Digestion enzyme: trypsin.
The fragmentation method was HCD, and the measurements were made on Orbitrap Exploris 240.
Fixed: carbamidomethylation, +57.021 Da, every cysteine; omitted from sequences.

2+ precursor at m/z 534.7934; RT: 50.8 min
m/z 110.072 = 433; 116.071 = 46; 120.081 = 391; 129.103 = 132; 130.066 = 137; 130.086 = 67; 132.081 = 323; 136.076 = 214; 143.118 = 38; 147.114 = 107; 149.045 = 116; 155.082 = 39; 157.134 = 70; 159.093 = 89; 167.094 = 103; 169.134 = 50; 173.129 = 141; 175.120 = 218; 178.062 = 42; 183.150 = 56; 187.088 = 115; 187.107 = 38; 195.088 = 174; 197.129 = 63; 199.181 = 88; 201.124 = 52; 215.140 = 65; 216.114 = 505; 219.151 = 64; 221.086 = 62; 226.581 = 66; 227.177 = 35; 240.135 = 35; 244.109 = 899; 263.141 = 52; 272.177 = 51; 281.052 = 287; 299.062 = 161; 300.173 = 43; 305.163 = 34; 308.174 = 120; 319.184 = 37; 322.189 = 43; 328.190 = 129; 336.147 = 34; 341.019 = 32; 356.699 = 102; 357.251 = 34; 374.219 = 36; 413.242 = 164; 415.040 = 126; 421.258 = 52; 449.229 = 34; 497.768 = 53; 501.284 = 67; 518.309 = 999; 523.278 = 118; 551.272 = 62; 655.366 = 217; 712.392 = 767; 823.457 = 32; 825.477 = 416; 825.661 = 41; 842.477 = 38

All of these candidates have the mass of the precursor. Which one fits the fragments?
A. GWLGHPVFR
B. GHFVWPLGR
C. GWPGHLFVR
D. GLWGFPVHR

GWLGHPVFR (A).

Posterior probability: 0.99
Ions assigned:
ion	m/z
y1	175.120
y2	322.189
y3	421.258
y4	518.309
y5	655.366
y5 2+	328.190
y6	712.392
y6 2+	356.699
y7	825.477
y7 2+	413.242
b2	244.109
b5	551.272
y2-NH3	305.163
y4-NH3	501.284
y8-NH3 2+	497.768
a2	216.114
a5	523.278
internal GH-CO	167.094
internal PV-CO	169.134
internal GH	195.088
internal PV	197.129
internal WL-CO	272.177
internal WL	300.173
internal LGH	308.174
imm H	110.072
imm F	120.081
imm W	159.093